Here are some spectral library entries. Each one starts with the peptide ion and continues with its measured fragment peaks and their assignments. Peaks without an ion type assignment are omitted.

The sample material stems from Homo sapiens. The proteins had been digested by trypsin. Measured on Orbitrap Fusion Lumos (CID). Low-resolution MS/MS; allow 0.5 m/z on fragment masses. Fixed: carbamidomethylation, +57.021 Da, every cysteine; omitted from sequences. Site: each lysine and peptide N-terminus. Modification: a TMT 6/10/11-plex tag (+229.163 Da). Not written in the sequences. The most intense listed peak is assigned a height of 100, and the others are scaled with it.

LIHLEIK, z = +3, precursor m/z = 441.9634
297.5 <79%> "b3++"
343.5 <4%> "b1"
354.0 <35%> "b4++"
357.5 <3%> "y4-H2O++"
366.5 <7%> "y4++"
376.5 <49%> "y1"
418.5 <100%> "b5++"
456.5 <39%> "b2"
457.6 <2%> "b2 13C"
475.0 <17%> "b6++"
489.5 <86%> "y2"
490.4 <5%> "y2 13C"
565.5 <4%> "a3"
593.5 <76%> "b3"
594.5 <6%> "b3 13C"
600.5 <9%> "y3-H2O"
618.5 <72%> "y3"
619.4 <5%> "y3 13C"
706.6 <3%> "b4"
731.6 <15%> "y4"
732.6 <2%> "y4 13C"
Posterior probability: 0.95

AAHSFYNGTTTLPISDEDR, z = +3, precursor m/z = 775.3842
453.8 <4%> "b6++"
510.8 <9%> "b7++"
539.3 <12%> "b8++"
580.8 <13%> "b9-H2O++"
589.8 <12%> "b9++"
621.3 <5%> "y5"
631.3 <10%> "b10-H2O++"
640.3 <9%> "b10++"
681.9 <50%> "b11-H2O++"
690.9 <10%> "b11++"
738.5 <68%> "b12-H2O++"
743.5 <16%> "b5"
747.5 <31%> "b12++"
831.5 <100%> "y7"
832.6 <6%> "y7 13C"
944.6 <17%> "y8"
1045.6 <15%> "y9"
1146.6 <13%> "y10"
1304.7 <5%> "y12"
Posterior probability: 0.99

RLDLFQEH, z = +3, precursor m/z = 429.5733
156.1 <11%> "y1"
307.7 <38%> "b3++"
413.2 <3%> "y3"
423.7 <19%> "parent-H2O+++"
437.9 <3%> "b5++"
501.9 <23%> "b6++"
560.3 <2%> "y4"
566.4 <100%> "b7++"
673.4 <10%> "y5"
674.3 <1%> "y5 13C"
Posterior probability: 0.99